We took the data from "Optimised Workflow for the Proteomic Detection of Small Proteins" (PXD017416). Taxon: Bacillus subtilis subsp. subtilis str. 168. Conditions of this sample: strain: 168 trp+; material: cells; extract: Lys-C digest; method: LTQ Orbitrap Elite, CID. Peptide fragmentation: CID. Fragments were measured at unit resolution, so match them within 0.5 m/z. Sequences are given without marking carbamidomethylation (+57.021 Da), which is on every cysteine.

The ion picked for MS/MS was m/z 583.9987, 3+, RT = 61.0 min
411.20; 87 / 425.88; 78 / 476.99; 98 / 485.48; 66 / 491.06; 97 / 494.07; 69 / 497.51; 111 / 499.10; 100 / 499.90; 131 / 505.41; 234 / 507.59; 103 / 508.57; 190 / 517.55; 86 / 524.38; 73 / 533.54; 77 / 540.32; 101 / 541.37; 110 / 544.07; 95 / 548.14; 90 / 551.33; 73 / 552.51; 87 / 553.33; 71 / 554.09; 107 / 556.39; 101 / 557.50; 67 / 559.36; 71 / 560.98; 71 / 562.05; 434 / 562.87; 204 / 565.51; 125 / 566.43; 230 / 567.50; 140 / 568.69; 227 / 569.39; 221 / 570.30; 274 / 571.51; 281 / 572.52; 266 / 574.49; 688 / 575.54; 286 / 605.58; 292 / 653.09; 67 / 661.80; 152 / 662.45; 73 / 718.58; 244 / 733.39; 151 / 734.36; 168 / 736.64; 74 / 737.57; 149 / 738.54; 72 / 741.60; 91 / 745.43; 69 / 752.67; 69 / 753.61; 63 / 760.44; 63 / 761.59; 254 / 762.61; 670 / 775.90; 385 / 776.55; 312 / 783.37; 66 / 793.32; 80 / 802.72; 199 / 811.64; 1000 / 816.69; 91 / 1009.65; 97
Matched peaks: 574.49 (y5) | 737.57 (y6) | 476.99 (y9^2+) | 1009.65 (y10) | 505.41 (y10^2+) | 562.05 (y11^2+) | 605.58 (y12^2+) | 661.80 (y13^2+) | 718.58 (y14^2+) | 775.90 (y15^2+) | 811.64 (y16^2+) | 541.37 (b5) | 741.60 (b7) | 507.59 (b11^2+) | 556.39 (y5-18) | 524.38 (b5-17) | 802.72 (b16^2+ or y16-18^2+) | 575.54 (y5 M+1) | 738.54 (y6 M+1)
Suggested sequence: KADLISIGGGTYARSLK
Estimated probability: 99%
Mods: none | Chemical formula: C77H132N22O24 | Error: -2.4 ppm | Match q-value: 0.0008 | Source protein: Putative dipeptidase YtjP (ytjP, O34944) | Residues: 403-419 | Protein's organism: Bacillus subtilis | Neutral mass: 1748.974 Da | Order taken from the database: G9-T11, A13-K17